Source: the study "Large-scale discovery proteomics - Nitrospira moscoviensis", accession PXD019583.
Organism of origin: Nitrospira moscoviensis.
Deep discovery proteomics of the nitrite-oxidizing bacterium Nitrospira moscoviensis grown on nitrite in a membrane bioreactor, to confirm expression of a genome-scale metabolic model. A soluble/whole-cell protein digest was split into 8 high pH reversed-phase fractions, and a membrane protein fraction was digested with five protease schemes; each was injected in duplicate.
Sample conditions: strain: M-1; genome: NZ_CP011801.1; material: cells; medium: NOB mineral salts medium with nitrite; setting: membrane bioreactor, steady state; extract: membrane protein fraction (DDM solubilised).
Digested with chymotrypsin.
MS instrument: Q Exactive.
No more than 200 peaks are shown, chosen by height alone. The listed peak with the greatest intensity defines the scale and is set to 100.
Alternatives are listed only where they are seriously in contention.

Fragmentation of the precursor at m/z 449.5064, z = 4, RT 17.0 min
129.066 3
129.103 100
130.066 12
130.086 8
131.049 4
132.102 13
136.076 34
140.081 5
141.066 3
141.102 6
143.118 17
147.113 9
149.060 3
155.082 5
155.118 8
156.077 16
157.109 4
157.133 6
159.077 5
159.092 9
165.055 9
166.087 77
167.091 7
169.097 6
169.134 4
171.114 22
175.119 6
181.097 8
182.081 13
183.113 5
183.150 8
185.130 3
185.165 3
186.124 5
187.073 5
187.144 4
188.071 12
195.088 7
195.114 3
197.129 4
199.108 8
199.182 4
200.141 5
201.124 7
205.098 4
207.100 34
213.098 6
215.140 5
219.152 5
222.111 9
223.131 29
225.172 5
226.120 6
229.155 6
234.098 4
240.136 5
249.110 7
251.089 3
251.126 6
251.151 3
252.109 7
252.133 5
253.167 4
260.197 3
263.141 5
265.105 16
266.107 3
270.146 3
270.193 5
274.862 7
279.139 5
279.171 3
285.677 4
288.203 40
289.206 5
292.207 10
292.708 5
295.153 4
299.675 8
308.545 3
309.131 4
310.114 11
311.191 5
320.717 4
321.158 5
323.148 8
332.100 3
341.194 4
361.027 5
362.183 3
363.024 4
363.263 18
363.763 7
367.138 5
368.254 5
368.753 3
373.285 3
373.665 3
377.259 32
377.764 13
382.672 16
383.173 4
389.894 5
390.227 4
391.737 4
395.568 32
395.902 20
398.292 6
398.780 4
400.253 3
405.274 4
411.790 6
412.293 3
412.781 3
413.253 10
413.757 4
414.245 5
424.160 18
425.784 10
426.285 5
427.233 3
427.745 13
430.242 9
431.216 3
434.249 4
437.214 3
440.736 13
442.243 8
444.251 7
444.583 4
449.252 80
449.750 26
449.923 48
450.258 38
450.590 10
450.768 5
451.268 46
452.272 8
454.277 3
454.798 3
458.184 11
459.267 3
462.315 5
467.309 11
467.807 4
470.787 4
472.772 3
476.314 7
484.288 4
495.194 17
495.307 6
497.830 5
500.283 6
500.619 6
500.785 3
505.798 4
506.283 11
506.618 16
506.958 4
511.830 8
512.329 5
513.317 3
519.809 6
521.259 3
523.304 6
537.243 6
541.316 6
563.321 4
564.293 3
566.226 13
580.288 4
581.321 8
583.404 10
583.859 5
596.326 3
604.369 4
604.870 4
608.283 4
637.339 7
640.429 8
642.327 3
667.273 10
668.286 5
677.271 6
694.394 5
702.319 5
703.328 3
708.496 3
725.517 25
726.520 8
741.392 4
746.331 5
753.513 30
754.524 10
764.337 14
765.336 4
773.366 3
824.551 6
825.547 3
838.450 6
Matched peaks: 166.087: y1, 279.171: y2, 323.148: y6^2, 702.319: y7, 773.366: y8, 270.193: b2, 398.292: b3, 583.404: b5, 292.207: b5^2, 640.429: b6, 320.717: b6^2, 753.513: b7, 377.259: b7^2, 425.784: b8^2, 476.314: b9^2, 511.830: b10^2, 604.369: b13^2, 506.283: b16^3, 253.167: b2-NH3, 219.152: b4-H2O^2, 368.254: b7-H2O^2, 467.309: b9-H2O^2, 725.517: a7, 167.091: y1+i, 292.708: b5^2+i, 368.753: b7-H2O^2+i, 377.764: b7^2+i, 426.285: b8^2+i, 467.807: b9-H2O^2+i, 506.618: b16^3+i, 512.329: b10^2+i, 604.870: b13^2+i, 703.328: y7+i, 726.520: a7+i
Putative peptide: RLKGKGLPTAAGGHGDLF
Reliability: very high
Modifications: none
Molecular formula: C80H131N25O22
Precursor error: +3.6 ppm
Intensity explained: 20%
Bonds covered: 13 of 17
Source protein: Chaperone protein DnaJ (dnaJ, A0A0K2GHP4)
Species: Nitrospira moscoviensis